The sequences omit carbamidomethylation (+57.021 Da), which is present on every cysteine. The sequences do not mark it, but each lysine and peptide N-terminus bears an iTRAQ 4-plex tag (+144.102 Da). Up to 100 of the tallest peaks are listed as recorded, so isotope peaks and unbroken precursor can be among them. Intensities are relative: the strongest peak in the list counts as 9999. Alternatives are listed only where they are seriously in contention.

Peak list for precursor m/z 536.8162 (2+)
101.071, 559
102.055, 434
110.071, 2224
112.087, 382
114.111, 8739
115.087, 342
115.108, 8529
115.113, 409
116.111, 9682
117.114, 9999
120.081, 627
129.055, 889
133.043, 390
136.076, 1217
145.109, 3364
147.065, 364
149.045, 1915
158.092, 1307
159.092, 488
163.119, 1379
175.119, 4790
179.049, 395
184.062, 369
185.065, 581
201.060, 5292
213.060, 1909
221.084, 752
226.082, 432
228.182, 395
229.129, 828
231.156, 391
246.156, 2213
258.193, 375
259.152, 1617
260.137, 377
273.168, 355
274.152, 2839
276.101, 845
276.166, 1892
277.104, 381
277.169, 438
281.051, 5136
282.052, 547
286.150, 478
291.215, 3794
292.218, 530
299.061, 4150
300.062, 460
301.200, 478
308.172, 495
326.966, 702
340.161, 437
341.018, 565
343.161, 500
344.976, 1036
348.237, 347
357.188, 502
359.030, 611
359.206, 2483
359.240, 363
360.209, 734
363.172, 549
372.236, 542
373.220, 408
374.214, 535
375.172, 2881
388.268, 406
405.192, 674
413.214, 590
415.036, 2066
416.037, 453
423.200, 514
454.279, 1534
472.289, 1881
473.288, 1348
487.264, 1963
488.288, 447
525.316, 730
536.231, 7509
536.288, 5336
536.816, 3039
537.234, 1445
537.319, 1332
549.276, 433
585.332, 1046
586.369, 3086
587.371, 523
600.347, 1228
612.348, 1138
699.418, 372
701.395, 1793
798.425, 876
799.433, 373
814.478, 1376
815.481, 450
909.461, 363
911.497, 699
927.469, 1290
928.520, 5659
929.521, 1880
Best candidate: NIDLVAQR, probability 0.98
Modifications: only the fixed ones | Calculated monoisotopic mass: 1071.6158 Da | Error: +1.9 ppm | Backbone bonds with an ion: 6 of 7 | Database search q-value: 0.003 | Species: Mus musculus | Observed mass: 1071.618 Da | Order taken from the database: A6-Q7
Peaks accounted for:
mz,ion
175.12,y1
374.21,y3
586.37,y5
701.40,y6
814.48,y7
259.15,b1
372.24,b2
487.26,b3
600.35,b4
699.42,b5
158.09,y1-NH3
286.15,y2-NH3
357.19,y3-NH3
231.16,a1
536.82,prec^2
101.07,imm(Q)
112.09,imm(R-NH3)
145.11,whole tag
114.11,reporter
115.11,reporter
115.11,reporter
116.11,reporter
117.11,reporter
537.32,prec^2 iso1
587.37,y5 iso1
815.48,y7 iso1

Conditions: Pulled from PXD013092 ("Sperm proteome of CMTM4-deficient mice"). Organism: Mus musculus. Experimental condition: material: sperm; itraq mix: Cmtm4 knockout and wild type. Enzymatic digestion was performed using trypsin. Run on Q Exactive.